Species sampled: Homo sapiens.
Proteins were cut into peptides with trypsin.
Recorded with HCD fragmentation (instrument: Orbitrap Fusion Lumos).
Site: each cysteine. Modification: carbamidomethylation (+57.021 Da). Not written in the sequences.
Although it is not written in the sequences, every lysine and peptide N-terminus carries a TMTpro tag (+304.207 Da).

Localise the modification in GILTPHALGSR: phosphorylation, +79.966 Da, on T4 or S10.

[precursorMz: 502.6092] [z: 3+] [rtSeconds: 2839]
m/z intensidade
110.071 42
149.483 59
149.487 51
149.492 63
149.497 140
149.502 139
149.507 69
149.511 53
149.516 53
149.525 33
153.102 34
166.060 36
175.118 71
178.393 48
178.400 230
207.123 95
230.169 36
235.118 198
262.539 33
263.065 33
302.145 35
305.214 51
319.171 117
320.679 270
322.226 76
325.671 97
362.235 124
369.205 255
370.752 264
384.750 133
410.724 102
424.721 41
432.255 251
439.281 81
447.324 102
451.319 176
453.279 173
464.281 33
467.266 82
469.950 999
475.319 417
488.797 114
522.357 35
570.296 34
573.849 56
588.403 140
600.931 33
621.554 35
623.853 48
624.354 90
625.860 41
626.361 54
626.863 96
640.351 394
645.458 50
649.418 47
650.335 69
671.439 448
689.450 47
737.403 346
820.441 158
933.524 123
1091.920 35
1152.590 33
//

A modification at T4 accounts for y(6)²⁺ at 320.679, y(6) at 640.351 and y(7) at 737.403, whereas one at S10 does not. With the modification at T4, the peptide reads GILT[Phospho]PHALGSR.

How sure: 0.99
Identified fragments: y(1) (175.118) | y(3) (319.171) | y(4) (432.255) | y(6) (640.351) | y(6)²⁺ (320.679) | y(7) (737.403) | y(7)²⁺ (369.205) | b(1) (362.235) | b(2) (475.319) | b(3) (588.403) | y(3)-NH3 (302.145) | y(8)-H3PO4 (820.441) | y(8)-H3PO4²⁺ (410.724) | y(9)-H3PO4 (933.524) | y(9)-H3PO4²⁺ (467.266) | b(4)-H3PO4 (671.439) | b(6)-H3PO4²⁺ (453.279) | b(7)-H3PO4²⁺ (488.797) | b(9)-H3PO4²⁺ (573.849) | a(2) (447.324) | prec-H3PO4³⁺ (469.950) | int(PH-CO) (207.123) | int(PH) (235.118) | imm. H (110.071) | whole tag (305.214)